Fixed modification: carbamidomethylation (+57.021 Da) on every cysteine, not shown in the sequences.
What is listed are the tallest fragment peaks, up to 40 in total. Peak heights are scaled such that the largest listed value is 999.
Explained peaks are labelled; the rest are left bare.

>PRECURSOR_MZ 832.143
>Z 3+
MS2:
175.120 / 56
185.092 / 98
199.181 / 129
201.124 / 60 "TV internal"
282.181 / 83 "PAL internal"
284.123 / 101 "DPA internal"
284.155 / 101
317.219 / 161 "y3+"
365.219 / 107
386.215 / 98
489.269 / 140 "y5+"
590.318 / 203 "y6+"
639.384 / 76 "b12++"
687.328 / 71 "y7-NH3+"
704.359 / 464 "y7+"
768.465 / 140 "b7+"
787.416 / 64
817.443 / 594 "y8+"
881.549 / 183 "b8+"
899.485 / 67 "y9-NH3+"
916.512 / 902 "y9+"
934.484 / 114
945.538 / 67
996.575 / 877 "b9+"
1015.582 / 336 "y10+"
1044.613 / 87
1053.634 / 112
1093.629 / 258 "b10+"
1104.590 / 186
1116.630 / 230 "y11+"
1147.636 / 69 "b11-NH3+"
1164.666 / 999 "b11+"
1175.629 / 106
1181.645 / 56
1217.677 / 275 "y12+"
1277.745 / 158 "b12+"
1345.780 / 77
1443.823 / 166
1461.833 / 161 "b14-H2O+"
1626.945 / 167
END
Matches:
1) KLIENGLLDPALTTVVLNTGDGLK (0.99)
Chemical formula: C111H192N28O36
Intensity explained: 79%
Protein: Threonine synthase (thrC3, A0ABY3Z0Q9)
Measured neutral mass: 2493.407 Da
Order taken from the database: K1-L7, G20-D21, G22-K24

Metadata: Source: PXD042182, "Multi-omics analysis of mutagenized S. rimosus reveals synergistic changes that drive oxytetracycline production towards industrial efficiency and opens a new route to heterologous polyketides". The origin of the sample is Streptomyces rimosus subsp. rimosus. The sample: material: cells. Proteins were digested with trypsin. The peptides were measured on Q Exactive HF. Fragments with a clear isotope pattern were recalculated as singly charged ions.